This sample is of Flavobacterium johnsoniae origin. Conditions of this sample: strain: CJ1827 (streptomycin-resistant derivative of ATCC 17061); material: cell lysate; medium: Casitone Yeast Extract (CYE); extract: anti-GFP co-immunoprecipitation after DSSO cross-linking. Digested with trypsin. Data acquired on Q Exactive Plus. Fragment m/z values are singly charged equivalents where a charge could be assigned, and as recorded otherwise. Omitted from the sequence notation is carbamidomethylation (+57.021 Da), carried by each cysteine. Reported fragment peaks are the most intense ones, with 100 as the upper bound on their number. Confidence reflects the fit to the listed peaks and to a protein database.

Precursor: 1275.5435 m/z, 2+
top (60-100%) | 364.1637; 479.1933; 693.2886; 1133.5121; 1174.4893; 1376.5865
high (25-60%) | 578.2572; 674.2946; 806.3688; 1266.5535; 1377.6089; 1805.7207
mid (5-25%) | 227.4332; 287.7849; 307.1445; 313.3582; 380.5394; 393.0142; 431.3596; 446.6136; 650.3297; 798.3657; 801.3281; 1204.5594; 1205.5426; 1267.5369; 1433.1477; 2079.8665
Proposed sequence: VEDKSDAANEN(+0.98)GDAPTEIDVN(+0.98)GCK, probability 0.90
Modifications: deamidation on N11 and deamidation on N21 | Explained intensity: 79% | From protein: Conserved repeat domain protein (Fjoh_3952, A5FCV7) | Residues: 3069-3092 | Species: Flavobacterium johnsoniae | Observed mass: 2549.072 Da | Order not fixed by the main ion series: V1-D6, A8-N11, G12-D13, P15-E17, C23-K24
Peak labels:
y3: 364.1637
y4: 479.1933
y10: 1133.5121
b11: 1174.4893
y6: 693.2886
y13: 1376.5865
y5: 578.2572
y13 13C: 1377.6089
precursor-H2O^2: 1266.5535
y7: 806.3688
b6: 674.2946
y17: 1805.7207
y11 13C: 1205.5426
y11: 1204.5594
b8-H2O: 798.3657
y2: 307.1445